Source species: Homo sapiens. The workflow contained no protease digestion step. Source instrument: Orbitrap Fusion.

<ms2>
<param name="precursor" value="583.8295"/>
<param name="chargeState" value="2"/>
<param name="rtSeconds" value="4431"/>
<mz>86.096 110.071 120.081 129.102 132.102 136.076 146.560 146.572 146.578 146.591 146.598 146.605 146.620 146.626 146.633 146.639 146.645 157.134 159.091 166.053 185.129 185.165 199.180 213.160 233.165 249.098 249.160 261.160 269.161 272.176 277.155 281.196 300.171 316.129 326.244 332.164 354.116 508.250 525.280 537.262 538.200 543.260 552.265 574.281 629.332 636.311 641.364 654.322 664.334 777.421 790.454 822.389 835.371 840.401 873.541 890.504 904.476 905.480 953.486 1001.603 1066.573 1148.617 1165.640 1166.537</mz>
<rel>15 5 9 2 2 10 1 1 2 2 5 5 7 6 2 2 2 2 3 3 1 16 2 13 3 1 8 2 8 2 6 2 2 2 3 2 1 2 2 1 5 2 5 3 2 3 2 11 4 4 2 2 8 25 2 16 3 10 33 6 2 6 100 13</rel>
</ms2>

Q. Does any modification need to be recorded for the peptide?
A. Yes, namely oxidation on M9.

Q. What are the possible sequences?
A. YLLLKELQM(+15.99) (prob. 98%)

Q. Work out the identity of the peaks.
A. y1 = 166.053, y5 = 664.334, y6 = 777.421, y7 = 890.504, b2 = 277.155, b7 = 873.541, b8 = 1001.603, a2 = 249.160, immonium L/I = 86.096, immonium Y = 136.076

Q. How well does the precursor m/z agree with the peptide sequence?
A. The calculated m/z equals 583.8281; accordingly, the error equals +2.4 ppm.

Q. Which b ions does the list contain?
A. b2, b7 and b8.

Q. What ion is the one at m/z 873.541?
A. Ion b7 is the peak at m/z 873.541: the first 7 residues (YLLLKEL), charge 1+.